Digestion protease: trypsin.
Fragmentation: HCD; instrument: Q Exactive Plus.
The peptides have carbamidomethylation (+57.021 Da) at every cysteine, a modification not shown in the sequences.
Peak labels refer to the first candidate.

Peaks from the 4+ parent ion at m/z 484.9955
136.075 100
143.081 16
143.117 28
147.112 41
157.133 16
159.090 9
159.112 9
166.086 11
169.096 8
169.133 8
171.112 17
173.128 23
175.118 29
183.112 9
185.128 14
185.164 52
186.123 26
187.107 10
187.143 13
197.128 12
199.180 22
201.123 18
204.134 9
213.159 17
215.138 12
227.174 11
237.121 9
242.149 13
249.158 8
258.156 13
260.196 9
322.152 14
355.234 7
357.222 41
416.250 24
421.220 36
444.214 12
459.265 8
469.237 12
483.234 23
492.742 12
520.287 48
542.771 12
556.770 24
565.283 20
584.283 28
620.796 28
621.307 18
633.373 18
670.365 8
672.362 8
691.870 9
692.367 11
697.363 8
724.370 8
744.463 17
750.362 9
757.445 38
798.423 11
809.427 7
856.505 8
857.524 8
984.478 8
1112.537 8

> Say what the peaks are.
175.12 [y1 +R], 322.15 [y2 +M(+15.99)], 421.22 [y3 +V], 584.28 [y4 +Y], 697.36 [y5 +L], 143.08 [b2 +AA], 483.23 [b9++], 1112.54 [b10 +F], 556.77 [b10++], 620.80 [b11++ +Q], 258.16 [y2-CH4SO], 357.22 [y3-CH4SO], 520.29 [y4-CH4SO], 633.37 [y5-CH4SO], 750.36 [b13-NH3++], 565.28 [int(RNFF)], 136.08 [imm Y]

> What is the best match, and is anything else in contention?
  AANPHGRNFFQLYVM(+15.99)R, 99%

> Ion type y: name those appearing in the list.
y1, y2, y3, y4 and y5.